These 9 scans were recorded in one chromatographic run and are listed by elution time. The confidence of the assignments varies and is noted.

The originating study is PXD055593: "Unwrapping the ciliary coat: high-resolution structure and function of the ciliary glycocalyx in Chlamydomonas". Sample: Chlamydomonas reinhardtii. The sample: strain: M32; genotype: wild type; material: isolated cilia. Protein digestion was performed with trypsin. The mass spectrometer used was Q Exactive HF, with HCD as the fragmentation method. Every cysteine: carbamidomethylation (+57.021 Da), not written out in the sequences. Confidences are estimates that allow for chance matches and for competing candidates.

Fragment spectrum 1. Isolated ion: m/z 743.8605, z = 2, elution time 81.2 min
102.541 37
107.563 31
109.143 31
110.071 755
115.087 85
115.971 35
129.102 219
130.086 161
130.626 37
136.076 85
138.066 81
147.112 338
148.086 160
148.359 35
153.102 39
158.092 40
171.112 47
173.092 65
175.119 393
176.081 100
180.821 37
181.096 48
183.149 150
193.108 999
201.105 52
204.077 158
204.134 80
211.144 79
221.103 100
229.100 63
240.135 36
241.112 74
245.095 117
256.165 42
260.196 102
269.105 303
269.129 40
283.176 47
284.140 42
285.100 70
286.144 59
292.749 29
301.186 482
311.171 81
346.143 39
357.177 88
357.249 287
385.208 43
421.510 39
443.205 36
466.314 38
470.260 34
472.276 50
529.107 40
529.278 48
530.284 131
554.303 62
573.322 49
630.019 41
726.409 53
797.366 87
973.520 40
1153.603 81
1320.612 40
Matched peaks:
y1	147.11
y2	260.20
y3	357.25
y4	472.28
y5	573.32
y9	973.52
b2	269.11
y1-H2O	129.10
y1-NH3	130.09
y11-CH4SO	1153.60
a2	241.11
int PM[Oxidation]T	346.14
immonium H	110.07
Proposed peptide: HMPM[Oxidation]TEGITDPLK isolated at M+1 (very likely)
PTMs: oxidation on M4
Matched intensity: 34%
Backbone bonds with an ion: 7 of 12
Residues the ladder does not order: H1-M2, P3-M4, T5-I8

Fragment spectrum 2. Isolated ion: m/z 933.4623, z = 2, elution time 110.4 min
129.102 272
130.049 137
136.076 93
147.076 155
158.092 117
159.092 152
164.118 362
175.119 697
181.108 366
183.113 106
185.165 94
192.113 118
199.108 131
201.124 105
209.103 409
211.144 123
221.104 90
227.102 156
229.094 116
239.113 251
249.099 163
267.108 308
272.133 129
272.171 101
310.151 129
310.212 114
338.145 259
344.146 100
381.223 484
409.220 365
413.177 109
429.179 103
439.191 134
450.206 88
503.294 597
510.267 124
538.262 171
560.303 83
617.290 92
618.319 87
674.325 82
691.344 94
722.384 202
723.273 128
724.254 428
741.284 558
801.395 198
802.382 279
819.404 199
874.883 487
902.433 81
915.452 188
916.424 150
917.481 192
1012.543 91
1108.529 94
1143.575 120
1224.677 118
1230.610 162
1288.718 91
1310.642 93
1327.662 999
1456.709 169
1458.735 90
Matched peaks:
y1	175.12
y4	503.29
y5	618.32
y7	917.48
y9	1143.58
y10	1230.61
y11	1327.66
y12	1456.71
b2	201.12
b4	409.22
b5	538.26
b8	819.40
y1-NH3	158.09
y2-NH3	272.13
y11-NH3	1310.64
b2-H2O	183.11
b8-H2O	801.40
a4	381.22
a5	510.27
int TAH	310.15
int AHE	338.15
int TAHE	439.19
immonium W	159.09
Proposed peptide: VTAHEPSPEWLDTLNR isolated at M+1 (near certain)
PTMs: none
Matched intensity: 44%
Backbone bonds with an ion: 10 of 15
Residues the ladder does not order: V1-T2, A3-H4, W10-L11, T13-N15

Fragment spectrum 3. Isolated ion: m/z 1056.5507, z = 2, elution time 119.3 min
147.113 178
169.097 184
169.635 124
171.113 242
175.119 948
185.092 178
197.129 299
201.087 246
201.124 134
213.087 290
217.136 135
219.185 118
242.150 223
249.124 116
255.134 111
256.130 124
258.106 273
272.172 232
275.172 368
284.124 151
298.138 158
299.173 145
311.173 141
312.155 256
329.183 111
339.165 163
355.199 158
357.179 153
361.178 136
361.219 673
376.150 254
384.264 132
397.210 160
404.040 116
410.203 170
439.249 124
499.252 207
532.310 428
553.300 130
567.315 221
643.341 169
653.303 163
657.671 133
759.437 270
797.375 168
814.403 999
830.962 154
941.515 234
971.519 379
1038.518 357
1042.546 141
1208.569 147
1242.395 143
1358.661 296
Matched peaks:
y1	147.11
y3	275.17
y6	532.31
y8	759.44
y10	971.52
y11	1042.55
b2	171.11
b3	242.15
b6	499.25
y2-NH3	201.12
y7-NH3	643.34
int GAE	258.11
int APD	284.12
int AGLG	299.17
int PDV	312.16
int SLGA	329.18
Proposed peptide: LGAEAGLGLDTAAPDVQGSLGAK isolated at M+1 (very likely)
PTMs: none
Matched intensity: 29%
Backbone bonds with an ion: 9 of 22
Residues the ladder does not order: L1-G2, E4-G6, L7-A12, P14-D15, V16-Q17, G18-L20, G21-A22

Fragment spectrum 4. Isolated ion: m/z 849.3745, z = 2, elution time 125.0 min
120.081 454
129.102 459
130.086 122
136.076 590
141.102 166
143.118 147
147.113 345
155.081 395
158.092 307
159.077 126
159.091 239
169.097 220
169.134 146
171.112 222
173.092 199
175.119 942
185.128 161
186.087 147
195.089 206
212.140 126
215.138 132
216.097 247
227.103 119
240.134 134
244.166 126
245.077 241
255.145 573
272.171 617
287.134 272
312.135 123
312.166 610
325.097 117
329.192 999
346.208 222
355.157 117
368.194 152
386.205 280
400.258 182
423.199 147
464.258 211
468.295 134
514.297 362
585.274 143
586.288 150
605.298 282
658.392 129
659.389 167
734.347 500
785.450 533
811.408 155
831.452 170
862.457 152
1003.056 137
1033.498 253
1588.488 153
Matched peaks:
y1	175.12
y2	272.17
y3	329.19
y5	605.30
y6	734.35
b3	216.10
y1-NH3	158.09
y2-NH3	255.15
y3-NH3	312.17
int LG-CO	143.12
int GP	155.08
int LG	171.11
int DE	245.08
immonium F	120.08
immonium Y	136.08
Proposed peptide: SGAYADNLGDEFEGPR (likely)

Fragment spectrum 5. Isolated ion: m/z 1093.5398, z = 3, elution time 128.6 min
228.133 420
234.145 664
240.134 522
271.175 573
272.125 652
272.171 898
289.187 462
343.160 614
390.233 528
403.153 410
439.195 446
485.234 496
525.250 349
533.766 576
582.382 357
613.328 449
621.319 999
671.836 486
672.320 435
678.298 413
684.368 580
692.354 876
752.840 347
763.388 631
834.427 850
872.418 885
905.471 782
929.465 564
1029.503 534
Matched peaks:
y3	289.19
y4	390.23
y7	621.32
y8	692.35
y9	763.39
y10	834.43
y11	905.47
b3	271.18
b7	613.33
b8	684.37
b11	929.47
b12²⁺	533.77
b12-NH3²⁺	525.25
int GAV	228.13
int AAE	272.13
int AAEA	343.16
Proposed peptide: KAAEAAAASGTHFGAVGMDISDEALAAAAGSSTAAK isolated at M+2 (very likely)
PTMs: none
Matched intensity: 59%
Backbone bonds with an ion: 12 of 35
Residues the ladder does not order: K1-A3, E4-A7, S9-T11, F13-L25, G30-S32, A34-K36

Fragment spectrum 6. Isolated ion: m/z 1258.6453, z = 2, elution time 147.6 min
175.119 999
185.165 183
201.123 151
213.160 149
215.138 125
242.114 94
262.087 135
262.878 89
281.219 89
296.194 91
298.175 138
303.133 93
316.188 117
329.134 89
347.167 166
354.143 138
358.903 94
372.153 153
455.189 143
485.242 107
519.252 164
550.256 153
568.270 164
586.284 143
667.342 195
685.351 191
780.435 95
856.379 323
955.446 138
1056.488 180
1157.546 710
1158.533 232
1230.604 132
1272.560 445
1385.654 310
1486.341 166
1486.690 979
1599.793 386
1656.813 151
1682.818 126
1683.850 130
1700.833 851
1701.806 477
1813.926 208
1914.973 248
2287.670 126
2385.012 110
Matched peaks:
y1	175.12
y3	347.17
y5	519.25
y8	856.38
y9	955.45
y10	1056.49
y11	1157.55
y12	1272.56
y13	1385.65
y14	1486.69
y15	1599.79
y16	1700.83
y17	1813.93
y18	1914.97
b2	213.16
y16-H2O	1682.82
b8-H2O	685.35
a2	185.17
int LS	201.12
int TI	215.14
int TTI-H2O	298.18
int TTI	316.19
Proposed peptide: VLSGSGTTITLTLDTTVSSYATGDR (near certain)
PTMs: none
Matched intensity: 67%
Backbone bonds with an ion: 15 of 24
Residues the ladder does not order: V1-L2, S3-T7, S18-Y20, A21-T22, G23-D24

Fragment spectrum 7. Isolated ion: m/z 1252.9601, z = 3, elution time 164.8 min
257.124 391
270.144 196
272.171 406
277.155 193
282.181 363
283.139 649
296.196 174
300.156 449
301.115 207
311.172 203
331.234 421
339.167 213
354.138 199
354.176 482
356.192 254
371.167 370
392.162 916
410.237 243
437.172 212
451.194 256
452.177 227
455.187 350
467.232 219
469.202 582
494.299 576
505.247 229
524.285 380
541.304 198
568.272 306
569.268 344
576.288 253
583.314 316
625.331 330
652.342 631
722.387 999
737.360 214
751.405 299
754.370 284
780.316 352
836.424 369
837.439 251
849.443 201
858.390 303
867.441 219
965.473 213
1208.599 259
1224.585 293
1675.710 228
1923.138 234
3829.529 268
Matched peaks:
y3	331.23
y4	494.30
y5	625.33
y6	722.39
y7	836.42
y8	965.47
b3	300.16
b8	754.37
b9	867.44
b5-H2O	467.23
b6-H2O	568.27
b8-NH3	737.36
b9-H2O	849.44
int ANA	257.12
int TPA	270.14
int PAL	282.18
int PAN	283.14
int NAD	301.12
int PANA	354.18
int LNQ	356.19
int NQQ	371.17
int PMY	392.16
int PANAD	469.20
int PMYL	505.25
int PALNQQ	652.34
Proposed peptide: IEGANTPALNQQVLSLTPANADVDDLEENPMYLAK isolated at M+2 (likely); or IEGANTPALNQQVLSLTPAN[Deamidated]ADVDDLEENPMYLAK isolated at M+1 (long shot); or IEGANTPALN[Deamidated]QQVLSLTPANADVDDLEENPMYLAK isolated at M+1 (long shot)
The extra dalton could be deamidation or an isotope peak.

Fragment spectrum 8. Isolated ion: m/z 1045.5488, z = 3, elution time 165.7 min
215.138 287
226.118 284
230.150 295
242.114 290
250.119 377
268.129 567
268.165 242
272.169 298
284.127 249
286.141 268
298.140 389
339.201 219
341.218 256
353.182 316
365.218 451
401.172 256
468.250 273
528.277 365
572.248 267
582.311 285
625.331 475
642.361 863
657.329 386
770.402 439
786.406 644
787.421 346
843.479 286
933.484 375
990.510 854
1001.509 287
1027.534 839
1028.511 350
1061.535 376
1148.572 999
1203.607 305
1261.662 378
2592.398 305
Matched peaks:
y6	642.36
y8	786.41
y9	933.48
y10	990.51
y11	1061.54
y12	1148.57
y13	1261.66
b11	1203.61
y5-NH3	528.28
y6-NH3	625.33
b4-H2O	401.17
b20-NH3²⁺	1028.51
int TL	215.14
int TK	230.15
int GSP	242.11
int PST-H2O	268.13
int GPI	268.17
int PST	286.14
int PGPI	365.22
int PPTTA	468.25
int PGPIYE	657.33
Proposed peptide: ESTTKPGPIYELPSTLSAISAGFGSPPTTAR isolated at M+1 (very likely)
PTMs: none
Matched intensity: 63%
Backbone bonds with an ion: 8 of 30
Residues the ladder does not order: E1-E11, L12-A18, G24-S25, P26-R31

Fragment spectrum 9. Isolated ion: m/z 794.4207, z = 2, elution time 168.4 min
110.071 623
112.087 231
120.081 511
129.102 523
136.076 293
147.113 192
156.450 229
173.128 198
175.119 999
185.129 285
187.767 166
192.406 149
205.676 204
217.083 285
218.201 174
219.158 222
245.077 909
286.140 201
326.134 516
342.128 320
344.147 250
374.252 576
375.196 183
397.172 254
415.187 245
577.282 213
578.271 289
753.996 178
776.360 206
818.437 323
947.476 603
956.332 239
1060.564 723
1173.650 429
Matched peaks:
y1	175.12
y3	374.25
y7	818.44
y8	947.48
y9	1060.56
y10	1173.65
b2	245.08
b3	344.15
b4	415.19
b3-H2O	326.13
b4-H2O	397.17
a2	217.08
int AL	185.13
int DVA	286.14
immonium R-NH3	112.09
Proposed peptide: EDVALIESLEDAKR (near certain)
PTMs: none
Matched intensity: 57%
Backbone bonds with an ion: 8 of 13
Residues the ladder does not order: E1-D2, S8-D11, A12-K13